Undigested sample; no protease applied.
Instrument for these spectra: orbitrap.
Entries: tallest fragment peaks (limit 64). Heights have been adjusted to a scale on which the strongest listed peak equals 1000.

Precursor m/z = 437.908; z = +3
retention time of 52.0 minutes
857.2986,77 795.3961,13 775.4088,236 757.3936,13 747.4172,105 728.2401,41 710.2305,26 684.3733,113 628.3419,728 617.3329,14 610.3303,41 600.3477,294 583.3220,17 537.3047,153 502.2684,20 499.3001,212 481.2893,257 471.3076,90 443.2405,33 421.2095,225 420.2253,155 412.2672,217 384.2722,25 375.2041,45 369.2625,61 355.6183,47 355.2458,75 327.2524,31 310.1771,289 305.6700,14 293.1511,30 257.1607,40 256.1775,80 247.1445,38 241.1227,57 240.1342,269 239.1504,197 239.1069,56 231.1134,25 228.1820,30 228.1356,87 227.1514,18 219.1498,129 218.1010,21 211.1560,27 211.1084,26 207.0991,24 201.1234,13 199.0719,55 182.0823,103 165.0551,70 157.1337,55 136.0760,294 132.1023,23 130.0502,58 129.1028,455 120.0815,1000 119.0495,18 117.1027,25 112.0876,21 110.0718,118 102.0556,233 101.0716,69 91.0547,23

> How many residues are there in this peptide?
It has 11 residues.

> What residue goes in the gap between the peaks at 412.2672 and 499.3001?
Subtraction gives 87.0329, which matches the residue mass of serine (S) (87.0320).

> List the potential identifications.
RVVGSEFVQKY
Conf.: 0.99
Alternatives: -

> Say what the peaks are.
101.0716: imm Q, 102.0556: imm E, 112.0876: imm R-NH3, 120.0815: imm F, 136.0760: imm Y, 182.0823: y1, 211.1084: y3-NH3++, 219.1498: internal-FV-CO, 228.1356: internal-VQ, 228.1820: a2, 239.1504: b2-NH3, 247.1445: internal-FV, 256.1775: b2, 257.1607: internal-QK, 293.1511: y2-NH3, 305.6700: b6-H2O++, 310.1771: y2, 327.2524: a3, 355.2458: b3, 375.2041: internal-FVQ, 384.2722: a4, 412.2672: b4, 420.2253: y3-H2O, 421.2095: y3-NH3, 471.3076: a5, 481.2893: b5-H2O, 499.3001: b5, 537.3047: y4, 600.3477: a6, 610.3303: b6-H2O, 628.3419: b6, 684.3733: y5, 747.4172: a7, 757.3936: b7-H2O, 775.4088: b7